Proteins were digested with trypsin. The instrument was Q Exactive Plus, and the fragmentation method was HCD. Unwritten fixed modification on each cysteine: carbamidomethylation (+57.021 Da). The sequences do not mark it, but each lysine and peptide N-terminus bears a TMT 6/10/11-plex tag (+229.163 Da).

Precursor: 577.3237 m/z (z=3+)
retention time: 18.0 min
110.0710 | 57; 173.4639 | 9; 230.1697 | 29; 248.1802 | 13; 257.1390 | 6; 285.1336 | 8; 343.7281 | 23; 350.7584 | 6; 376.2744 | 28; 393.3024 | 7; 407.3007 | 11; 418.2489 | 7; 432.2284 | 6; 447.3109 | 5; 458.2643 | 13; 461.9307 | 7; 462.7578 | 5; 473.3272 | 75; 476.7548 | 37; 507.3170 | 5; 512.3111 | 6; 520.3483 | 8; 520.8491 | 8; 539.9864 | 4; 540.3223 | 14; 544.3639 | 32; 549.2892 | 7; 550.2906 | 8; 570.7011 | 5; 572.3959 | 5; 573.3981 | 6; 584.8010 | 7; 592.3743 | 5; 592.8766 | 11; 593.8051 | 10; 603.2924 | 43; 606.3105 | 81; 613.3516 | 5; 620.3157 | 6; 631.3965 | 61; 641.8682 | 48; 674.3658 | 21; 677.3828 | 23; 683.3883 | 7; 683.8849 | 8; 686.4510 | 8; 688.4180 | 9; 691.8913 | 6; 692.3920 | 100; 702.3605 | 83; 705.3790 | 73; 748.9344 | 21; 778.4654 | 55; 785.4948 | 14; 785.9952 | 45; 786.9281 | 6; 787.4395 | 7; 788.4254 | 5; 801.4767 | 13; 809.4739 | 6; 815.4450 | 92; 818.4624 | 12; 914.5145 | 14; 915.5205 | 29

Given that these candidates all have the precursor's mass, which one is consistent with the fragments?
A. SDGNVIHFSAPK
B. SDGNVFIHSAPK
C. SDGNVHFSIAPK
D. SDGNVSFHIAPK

It is A, SDGNVIHFSAPK. Match counts for b and y ions: 14 for A, 9 for B, 7 for C and 7 for D.

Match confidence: 99%
Fragment annotation: y1 376.2744; y2 473.3272; y3 544.3639; y4 631.3965; y5 778.4654; y6 915.5205; y6++ 458.2643; b2 432.2284; b4 603.2924; b5 702.3605; b6 815.4450; b7++ 476.7548; b8++ 550.2906; b9++ 593.8051; b9-H2O++ 584.8010; b10-H2O++ 620.3157; a5 674.3658; int(HF-CO) 257.1390; int(HF) 285.1336; Imm-H 110.0710; intact tag 230.1697